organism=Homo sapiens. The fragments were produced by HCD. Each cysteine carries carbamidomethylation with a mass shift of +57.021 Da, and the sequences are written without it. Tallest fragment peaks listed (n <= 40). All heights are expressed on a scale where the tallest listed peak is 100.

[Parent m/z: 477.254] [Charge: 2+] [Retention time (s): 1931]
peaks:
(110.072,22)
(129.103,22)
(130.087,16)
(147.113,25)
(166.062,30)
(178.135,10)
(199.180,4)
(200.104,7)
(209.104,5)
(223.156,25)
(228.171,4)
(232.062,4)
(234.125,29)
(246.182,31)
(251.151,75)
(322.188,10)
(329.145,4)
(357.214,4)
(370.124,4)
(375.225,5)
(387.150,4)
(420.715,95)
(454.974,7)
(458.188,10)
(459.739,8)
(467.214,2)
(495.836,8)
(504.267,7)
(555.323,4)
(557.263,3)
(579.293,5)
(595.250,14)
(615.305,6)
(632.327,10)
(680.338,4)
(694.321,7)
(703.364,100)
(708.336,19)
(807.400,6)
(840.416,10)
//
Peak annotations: 147.113 y1+ +K, 246.182 y2+ +V, 375.225 y3+ +E, 504.267 y4+ +E, 632.327 y5+ +Q, 703.364 y6+ +A, 840.416 y7+ +H, 420.715 y7++, 251.151 b2+ +LH, 322.188 b3+ +A, 579.293 b5+ +QE, 708.336 b6+ +E, 807.400 b7+ +V, 129.103 y1-H2O+, 130.087 y1-NH3+, 228.171 y2-H2O+, 357.214 y3-H2O+, 615.305 y5-NH3+, 223.156 a2+, 680.338 a6+, 200.104 int(AQ), 209.104 int(HA), 329.145 int(AQE), 387.150 int(QEE), 458.188 int(AQEE), 110.072 imm. H
Sequence: LHAQEEVK
Match probability: 0.90
Runners-up: none
Modifications: none
Elemental formula: C41H68N12O14
Cleavages seen: 7 of 7
Protein: 26S proteasome regulatory subunit 6B (PSMC4, P43686)
Protein positions: 73-80
Protein's organism: Homo sapiens
Stretches of unproven order: none